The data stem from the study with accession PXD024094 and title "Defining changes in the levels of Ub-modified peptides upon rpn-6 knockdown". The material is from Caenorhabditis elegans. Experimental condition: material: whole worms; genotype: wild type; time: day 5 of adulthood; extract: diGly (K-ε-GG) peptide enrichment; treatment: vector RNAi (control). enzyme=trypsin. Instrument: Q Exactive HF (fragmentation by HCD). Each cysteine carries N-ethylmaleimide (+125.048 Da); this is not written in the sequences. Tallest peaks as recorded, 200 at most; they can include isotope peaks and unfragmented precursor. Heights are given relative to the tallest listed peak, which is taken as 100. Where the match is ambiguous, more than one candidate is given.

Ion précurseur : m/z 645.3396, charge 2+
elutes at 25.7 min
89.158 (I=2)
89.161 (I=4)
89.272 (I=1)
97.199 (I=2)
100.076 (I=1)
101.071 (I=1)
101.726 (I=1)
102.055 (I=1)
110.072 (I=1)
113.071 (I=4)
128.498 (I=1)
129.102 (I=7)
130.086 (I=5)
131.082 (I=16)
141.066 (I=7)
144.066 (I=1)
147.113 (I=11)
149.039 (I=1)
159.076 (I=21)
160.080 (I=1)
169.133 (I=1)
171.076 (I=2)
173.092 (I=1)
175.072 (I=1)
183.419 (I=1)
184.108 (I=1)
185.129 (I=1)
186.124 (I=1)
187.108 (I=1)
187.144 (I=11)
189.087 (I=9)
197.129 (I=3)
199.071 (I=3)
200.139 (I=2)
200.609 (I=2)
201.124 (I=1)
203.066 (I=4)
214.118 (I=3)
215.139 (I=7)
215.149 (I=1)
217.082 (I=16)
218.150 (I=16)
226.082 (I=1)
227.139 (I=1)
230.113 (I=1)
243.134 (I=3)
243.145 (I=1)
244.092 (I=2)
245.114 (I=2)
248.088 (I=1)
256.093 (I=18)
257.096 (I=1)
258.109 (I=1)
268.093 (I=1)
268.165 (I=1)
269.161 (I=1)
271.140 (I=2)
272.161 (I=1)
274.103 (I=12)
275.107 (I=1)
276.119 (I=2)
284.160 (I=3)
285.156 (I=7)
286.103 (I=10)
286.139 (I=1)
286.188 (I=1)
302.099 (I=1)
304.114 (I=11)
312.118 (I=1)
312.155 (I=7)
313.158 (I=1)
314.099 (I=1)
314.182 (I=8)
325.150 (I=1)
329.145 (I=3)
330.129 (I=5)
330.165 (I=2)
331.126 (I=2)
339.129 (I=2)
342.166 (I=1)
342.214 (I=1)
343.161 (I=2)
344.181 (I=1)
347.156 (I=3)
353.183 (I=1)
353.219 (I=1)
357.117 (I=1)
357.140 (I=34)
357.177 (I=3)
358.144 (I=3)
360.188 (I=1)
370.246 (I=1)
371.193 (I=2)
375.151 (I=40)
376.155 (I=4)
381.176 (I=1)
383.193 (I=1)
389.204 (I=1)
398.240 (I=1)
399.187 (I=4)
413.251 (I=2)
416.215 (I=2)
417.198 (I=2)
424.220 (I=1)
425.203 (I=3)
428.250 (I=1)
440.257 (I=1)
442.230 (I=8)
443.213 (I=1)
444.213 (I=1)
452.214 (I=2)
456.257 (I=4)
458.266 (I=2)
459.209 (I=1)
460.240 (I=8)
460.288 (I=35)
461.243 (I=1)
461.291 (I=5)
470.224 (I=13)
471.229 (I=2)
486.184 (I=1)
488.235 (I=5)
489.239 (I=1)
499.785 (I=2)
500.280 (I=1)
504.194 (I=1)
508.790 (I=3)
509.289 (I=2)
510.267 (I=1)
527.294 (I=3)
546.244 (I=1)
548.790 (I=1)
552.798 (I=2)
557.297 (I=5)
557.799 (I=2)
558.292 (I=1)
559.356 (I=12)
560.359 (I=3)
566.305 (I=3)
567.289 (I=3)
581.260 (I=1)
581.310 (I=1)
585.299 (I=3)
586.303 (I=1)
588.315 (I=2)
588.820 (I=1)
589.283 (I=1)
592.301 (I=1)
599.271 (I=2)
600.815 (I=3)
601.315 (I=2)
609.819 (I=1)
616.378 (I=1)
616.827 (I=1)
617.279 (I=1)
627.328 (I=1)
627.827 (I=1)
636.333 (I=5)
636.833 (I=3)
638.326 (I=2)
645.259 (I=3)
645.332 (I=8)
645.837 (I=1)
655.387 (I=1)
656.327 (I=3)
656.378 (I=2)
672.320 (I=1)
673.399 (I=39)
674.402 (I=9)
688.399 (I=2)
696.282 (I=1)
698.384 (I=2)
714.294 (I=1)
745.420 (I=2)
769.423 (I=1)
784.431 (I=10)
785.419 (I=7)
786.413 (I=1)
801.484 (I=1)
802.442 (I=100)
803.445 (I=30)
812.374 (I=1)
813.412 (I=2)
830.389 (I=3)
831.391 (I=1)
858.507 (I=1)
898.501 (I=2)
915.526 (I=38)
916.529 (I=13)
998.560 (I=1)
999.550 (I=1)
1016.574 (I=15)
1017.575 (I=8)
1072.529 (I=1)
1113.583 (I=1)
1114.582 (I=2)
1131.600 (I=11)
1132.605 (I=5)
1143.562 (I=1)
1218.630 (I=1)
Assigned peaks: Imm-E = 102.055, y1-H2O = 129.102, y1-NH3 = 130.086, a2 = 131.082, b2-H2O = 141.066, y1 = 147.113, b2 = 159.076, b2 M+1 = 160.080, internal-SD-CO = 175.072, internal-NV-CO = 186.124, internal-TI-CO = 187.144, internal-DT-CO = 189.087, internal-TI-H2O = 197.129, internal-DT-H2O = 199.071, y2-H2O = 200.139, y2-NH3 = 201.124, internal-SD = 203.066, internal-NV = 214.118, internal-TI = 215.139, internal-DT = 217.082, y2 = 218.150, internal-EN-H2O = 226.082, internal-IE = 243.134, internal-EN = 244.092, b3-H2O = 256.093, b3-H2O M+1 = 257.096, b3 = 274.103, b3 M+1 = 275.107, internal-SDT-H2O = 286.103, internal-K[GG]A-CO = 286.188, internal-SDT = 304.114, internal-DTI-H2O = 312.155, internal-DTI-H2O M+1 = 313.158, internal-K[GG]A = 314.182, internal-ENV-H2O = 325.150, internal-DTI = 330.165, internal-VK[GG] = 342.214, internal-ENV = 343.161, internal-TIE = 344.181, a4 = 347.156, b4-H2O = 357.140, internal-IEN = 357.177, b4-H2O M+1 = 358.144, b4 = 375.151, b4 M+1 = 376.155, internal-VK[GG]A = 413.251, internal-SDTI = 417.198, internal-NVK[GG] = 456.257, y7²⁺ = 458.266, internal-DTIE = 459.209, a5 = 460.240, y3 = 460.288, a5 M+1 = 461.243, y3 M+1 = 461.291, b5-H2O = 470.224, b5-H2O M+1 = 471.229, b5 = 488.235, b5 M+1 = 489.239, y8-H2O²⁺ = 499.785, y8-NH3²⁺ = 500.280, y8²⁺ = 508.790, y8²⁺ M+1 = 509.289, internal-NVK[GG]A = 527.294, y9-H2O²⁺ = 557.297, y9-H2O²⁺ M+1 = 557.799, y4 = 559.356, y4 M+1 = 560.359, y9²⁺ = 566.305, internal-ENVK[GG] = 585.299, internal-ENVK[GG] M+1 = 586.303, a6 = 589.283, b6-H2O = 599.271, y10-H2O²⁺ = 600.815, y10-H2O²⁺ M+1 = 601.315, y10²⁺ = 609.819, b6 = 617.279, precursor-H2O²⁺ = 636.333, precursor-H2O²⁺ M+1 = 636.833, y5-NH3 = 656.378, y5 = 673.399, y5 M+1 = 674.402, b7-NH3 = 714.294, y6-H2O = 784.431, y6-NH3 = 785.419, y6 = 802.442, y6 M+1 = 803.445, b8-H2O = 812.374, b8 = 830.389, b8 M+1 = 831.391, y7-NH3 = 898.501, y7 = 915.526, y7 M+1 = 916.529, y8-H2O = 998.560, y8-NH3 = 999.550, y8 = 1016.574, y8 M+1 = 1017.575, b9 = 1072.529, y9-H2O = 1113.583, y9-NH3 = 1114.582, y9 = 1131.600, y9 M+1 = 1132.605, b10 = 1143.562, y10 = 1218.630
ID: ASDTIENVK[GG]AK - 99%
Mass error: +1.8 ppm
Share of listed intensity explained: 83%
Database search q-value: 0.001
Neutral mass: 1288.665 Da
Cleavage: one end was not made by the enzyme